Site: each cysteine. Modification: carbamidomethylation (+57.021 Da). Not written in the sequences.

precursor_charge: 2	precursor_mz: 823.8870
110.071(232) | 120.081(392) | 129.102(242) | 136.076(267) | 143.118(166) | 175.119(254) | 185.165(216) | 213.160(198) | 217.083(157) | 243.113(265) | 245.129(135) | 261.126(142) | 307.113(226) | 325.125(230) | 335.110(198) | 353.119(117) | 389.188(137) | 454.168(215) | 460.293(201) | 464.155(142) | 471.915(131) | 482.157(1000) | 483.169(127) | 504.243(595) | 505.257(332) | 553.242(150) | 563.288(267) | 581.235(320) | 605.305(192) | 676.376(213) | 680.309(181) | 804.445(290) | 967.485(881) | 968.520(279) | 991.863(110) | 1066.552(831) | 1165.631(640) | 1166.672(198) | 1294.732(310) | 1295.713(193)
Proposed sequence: [Acetyl]-M[Oxidation]YEVVYQIGTETR
Confidence: 99%
Modifications: acetylation on the N-terminus and oxidation on M1
Chemical formula: C72H111N17O25S
Explained intensity: 51%
Backbone bonds with an ion: 7 of 12
Protein: Prenylcysteine oxidase 1 (PCYOX1, Q9UHG3)
Fragment annotation: 482.157 (b3), 967.485 (y8), 1066.552 (y9), 1165.631 (y10), 581.235 (b4), 563.288 (y5), 136.076 (imm. Y), 175.119 (y1), 325.125 (a2), 454.168 (a3), 676.376 (y6), 335.110 (b2-H2O), 680.309 (b5), 464.155 (b3-H2O), 353.119 (b2)

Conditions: The sample is from Homo sapiens. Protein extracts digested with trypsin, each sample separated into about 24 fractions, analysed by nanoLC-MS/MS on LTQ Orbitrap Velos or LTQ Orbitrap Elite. Proteins were cut into peptides with trypsin. Fragmentation method: HCD.